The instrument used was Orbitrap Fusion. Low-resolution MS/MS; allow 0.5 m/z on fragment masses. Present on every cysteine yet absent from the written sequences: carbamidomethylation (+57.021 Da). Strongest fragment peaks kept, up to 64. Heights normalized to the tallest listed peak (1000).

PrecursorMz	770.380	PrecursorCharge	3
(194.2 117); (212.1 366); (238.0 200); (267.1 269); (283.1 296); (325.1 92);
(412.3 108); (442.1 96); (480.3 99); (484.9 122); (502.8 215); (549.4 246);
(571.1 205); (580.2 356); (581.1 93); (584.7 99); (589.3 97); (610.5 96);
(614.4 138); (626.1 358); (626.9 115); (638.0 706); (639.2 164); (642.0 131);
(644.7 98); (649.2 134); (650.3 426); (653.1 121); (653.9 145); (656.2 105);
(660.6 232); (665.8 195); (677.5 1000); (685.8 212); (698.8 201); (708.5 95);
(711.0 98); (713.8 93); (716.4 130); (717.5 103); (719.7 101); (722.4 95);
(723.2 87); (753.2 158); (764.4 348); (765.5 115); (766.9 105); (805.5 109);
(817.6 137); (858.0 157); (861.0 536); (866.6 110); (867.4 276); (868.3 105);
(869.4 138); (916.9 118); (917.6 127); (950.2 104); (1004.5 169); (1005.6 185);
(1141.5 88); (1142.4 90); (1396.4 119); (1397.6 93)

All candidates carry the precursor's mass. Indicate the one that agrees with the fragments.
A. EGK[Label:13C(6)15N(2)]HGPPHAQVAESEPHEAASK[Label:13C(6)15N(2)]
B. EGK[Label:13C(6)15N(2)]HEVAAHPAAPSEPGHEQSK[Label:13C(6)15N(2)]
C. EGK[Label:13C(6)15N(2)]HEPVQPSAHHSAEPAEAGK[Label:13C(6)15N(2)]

The answer is EGK[Label:13C(6)15N(2)]HEPVQPSAHHSAEPAEAGK[Label:13C(6)15N(2)], option C. Per candidate, the matched b and y ions number 4 for A, 2 for B and 18 for C.

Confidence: almost certain, 99%
Peak assignments:
* 212.1 = y2
* 283.1 = y3
* 412.3 = y4
* 580.2 = y6
* 867.4 = y9
* 1004.5 = y10
* 1141.5 = y11
* 650.3 = y13(2+)
* 698.8 = y14(2+)
* 861.0 = y17(2+)
* 708.5 = y20(3+)
* 589.3 = b5
* 549.4 = b10(2+)
* 584.7 = b11(2+)
* 442.1 = b4-18
* 764.4 = prec-18(3+)
* 581.1 = y6 13C
* 868.3 = y9 13C